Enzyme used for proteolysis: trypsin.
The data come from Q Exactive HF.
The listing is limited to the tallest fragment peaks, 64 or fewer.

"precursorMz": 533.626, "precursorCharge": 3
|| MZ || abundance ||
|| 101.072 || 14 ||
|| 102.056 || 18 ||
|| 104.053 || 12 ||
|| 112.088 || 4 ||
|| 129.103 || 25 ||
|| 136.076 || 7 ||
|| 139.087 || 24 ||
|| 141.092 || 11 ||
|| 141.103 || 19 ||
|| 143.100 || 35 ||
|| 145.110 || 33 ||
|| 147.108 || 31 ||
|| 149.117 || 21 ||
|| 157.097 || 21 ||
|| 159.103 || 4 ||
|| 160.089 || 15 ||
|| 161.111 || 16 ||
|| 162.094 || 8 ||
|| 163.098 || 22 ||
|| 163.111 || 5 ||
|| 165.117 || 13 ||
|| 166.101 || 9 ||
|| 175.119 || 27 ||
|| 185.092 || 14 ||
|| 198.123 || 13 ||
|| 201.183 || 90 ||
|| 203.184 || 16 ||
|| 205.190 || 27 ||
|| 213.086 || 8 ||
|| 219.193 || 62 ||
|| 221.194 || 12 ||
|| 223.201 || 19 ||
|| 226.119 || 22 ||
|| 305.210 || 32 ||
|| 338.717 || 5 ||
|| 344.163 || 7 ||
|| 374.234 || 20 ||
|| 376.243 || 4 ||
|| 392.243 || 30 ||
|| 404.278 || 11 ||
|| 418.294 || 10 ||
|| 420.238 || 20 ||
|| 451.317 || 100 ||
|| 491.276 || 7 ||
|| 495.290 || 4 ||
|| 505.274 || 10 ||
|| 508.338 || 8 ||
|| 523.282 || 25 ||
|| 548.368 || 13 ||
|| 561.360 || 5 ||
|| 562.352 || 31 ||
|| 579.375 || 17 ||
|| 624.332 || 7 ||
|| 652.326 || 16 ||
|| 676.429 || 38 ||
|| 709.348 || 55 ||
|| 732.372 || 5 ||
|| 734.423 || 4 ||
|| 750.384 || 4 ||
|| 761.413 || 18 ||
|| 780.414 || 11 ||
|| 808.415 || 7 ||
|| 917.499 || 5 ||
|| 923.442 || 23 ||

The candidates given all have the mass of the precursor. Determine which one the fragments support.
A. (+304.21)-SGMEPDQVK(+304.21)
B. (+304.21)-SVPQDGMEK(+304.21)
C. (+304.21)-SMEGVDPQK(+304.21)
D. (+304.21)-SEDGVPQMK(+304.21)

(C)

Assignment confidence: very strong
Interpreted peaks: 101.072 [imm Q] | 102.056 [imm E] | 104.053 [imm M] | 305.210 [whole tag] | 338.717 [y3++] | 392.243 [b1] | 451.317 [y1] | 495.290 [a2] | 505.274 [b2-H2O] | 523.282 [b2] | 562.352 [y2-NH3] | 579.375 [y2] | 624.332 [a3] | 652.326 [b3] | 676.429 [y3] | 709.348 [b4] | 808.415 [b5] | 923.442 [b6]